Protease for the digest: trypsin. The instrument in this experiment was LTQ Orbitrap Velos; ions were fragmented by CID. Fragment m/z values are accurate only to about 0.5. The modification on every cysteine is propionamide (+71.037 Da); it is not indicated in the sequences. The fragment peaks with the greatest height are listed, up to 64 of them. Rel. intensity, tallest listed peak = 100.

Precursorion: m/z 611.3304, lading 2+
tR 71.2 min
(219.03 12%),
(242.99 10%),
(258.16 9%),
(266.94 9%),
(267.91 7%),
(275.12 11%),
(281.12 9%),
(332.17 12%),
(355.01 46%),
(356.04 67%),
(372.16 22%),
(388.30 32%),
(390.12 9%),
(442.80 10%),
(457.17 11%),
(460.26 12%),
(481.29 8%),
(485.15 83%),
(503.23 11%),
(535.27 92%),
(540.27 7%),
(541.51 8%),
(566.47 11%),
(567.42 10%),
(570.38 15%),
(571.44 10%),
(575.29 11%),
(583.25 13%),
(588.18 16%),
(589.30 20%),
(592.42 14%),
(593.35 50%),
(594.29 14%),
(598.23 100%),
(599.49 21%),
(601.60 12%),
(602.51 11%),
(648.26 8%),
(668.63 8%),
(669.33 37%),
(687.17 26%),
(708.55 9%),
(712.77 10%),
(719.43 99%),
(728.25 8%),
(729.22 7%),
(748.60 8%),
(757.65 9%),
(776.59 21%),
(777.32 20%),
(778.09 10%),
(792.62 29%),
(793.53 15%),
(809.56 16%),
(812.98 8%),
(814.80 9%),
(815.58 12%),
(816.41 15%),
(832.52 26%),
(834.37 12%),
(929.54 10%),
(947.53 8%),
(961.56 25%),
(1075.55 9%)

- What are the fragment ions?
  242.99 b(2)-H2O | 258.16 y(2)-NH3 | 275.12 y(2) | 372.16 b(3)-H2O | 388.30 y(3) | 390.12 b(3) | 481.29 y(8)++ | 485.15 b(4)-H2O | 503.23 b(4) | 535.27 y(4) | 589.30 y(5)-NH3 | 598.23 b(5)-H2O | 669.33 b(6)-H2O | 719.43 y(6) | 816.41 b(7)-H2O | 832.52 y(7) | 834.37 b(7) | 929.54 b(8)-H2O | 947.53 b(8) | 961.56 y(8) | 1075.55 b(9)

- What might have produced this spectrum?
  EMELIAFLQK
Estimated probability: 99%

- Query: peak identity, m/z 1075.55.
  Ion b(9) is the peak at m/z 1075.55: the first 9 residues (EMELIAFLQ), charge 1+.

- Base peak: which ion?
  The ion observed at m/z 598.23 is b(5)-H2O. It represents the first 5 residues (EMELI), charge 1+ after loss of water.

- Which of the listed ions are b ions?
  b3, b4, b7, b8 and b9.

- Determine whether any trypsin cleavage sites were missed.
  No, none.